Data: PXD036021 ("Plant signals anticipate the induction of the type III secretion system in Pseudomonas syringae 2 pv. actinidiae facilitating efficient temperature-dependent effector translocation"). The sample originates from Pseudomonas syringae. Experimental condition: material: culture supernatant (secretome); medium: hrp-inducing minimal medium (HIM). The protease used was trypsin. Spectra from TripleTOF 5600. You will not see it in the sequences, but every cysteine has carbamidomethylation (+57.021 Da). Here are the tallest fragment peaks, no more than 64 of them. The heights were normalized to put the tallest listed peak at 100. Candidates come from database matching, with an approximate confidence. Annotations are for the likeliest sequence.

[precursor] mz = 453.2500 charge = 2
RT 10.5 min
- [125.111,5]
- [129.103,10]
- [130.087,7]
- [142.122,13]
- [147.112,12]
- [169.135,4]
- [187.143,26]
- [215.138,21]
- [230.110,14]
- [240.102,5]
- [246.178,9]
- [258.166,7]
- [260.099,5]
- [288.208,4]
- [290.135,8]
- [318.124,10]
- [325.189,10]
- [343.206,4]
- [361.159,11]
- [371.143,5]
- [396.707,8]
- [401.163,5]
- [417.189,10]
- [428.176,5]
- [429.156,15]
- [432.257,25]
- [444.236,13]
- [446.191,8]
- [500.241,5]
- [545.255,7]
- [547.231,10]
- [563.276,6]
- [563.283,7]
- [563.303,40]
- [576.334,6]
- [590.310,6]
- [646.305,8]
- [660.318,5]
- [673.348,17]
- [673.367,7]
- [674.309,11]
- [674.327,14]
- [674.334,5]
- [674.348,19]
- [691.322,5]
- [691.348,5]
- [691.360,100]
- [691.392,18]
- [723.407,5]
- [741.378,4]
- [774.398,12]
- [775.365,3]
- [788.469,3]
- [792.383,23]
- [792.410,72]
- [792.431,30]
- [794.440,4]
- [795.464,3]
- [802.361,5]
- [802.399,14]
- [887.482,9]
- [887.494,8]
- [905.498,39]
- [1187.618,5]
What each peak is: 147.112 (y_1 +K); 246.178 (y_2 +V); 432.257 (y_3 +W); 563.303 (y_4 +M); 691.360 (y_5 +Q); 792.410 (y_6 +T); 396.707 (y_6²⁺); 215.138 (b_2 +LT); 660.318 (b_5 +QMW); 129.103 (y_1-H2O); 130.087 (y_1-NH3); 674.334 (y_5-NH3); 774.398 (y_6-H2O); 325.189 (b_3-H2O); 741.378 (b_6-H2O); 187.143 (a_2); 444.236 (precursor-H2O²⁺); 318.124 (int(MW)); 545.255 (int(QMWV)); 547.231 (int(TQMW))
Top candidate: LTQMWVK
Match confidence: 99%
Alternative assignments: none
Modifications: none | Error: +1.5 ppm | Matched intensity: 50% | Cleavages seen: 6 of 6 | Neutral mass: 904.485 Da | Order not shown by the fragments: none